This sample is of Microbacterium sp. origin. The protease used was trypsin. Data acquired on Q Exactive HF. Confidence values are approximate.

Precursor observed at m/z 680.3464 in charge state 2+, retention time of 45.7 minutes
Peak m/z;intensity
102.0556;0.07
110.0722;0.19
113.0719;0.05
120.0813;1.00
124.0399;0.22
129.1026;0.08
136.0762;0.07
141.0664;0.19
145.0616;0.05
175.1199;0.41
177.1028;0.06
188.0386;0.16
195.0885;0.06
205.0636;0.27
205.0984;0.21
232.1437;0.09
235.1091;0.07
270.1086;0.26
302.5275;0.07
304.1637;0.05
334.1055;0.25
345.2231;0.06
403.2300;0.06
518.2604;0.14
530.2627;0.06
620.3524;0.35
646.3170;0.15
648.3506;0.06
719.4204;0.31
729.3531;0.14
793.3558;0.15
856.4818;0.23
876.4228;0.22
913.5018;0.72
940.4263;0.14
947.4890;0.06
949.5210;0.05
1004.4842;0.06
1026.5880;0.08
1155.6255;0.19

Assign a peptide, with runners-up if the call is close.
* GM(+15.99)EIGHVFQLGR: 99%

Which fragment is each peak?
102.0556: Imm-E, 110.0722: Imm-H, 120.0813: Imm-F, 141.0664: b2-CH4SO, 175.1199: y1, 195.0885: internal GH, 205.0636: b2, 232.1437: y2, 270.1086: b3-CH4SO, 334.1055: b3, 345.2231: y3, 620.3524: y5, 648.3506: prec-CH4SO²⁺, 719.4204: y6, 856.4818: y7, 913.5018: y8, 1026.5880: y9, 1155.6255: y10
Probable co-eluting peptide: FGSGAFM(+15.99)QDIDR/2 at m/z 680.31, with 205.0984: b2, 403.2300: y3, 518.2604: y4, 646.3170: y5, 793.3558: y6, 940.4263: y7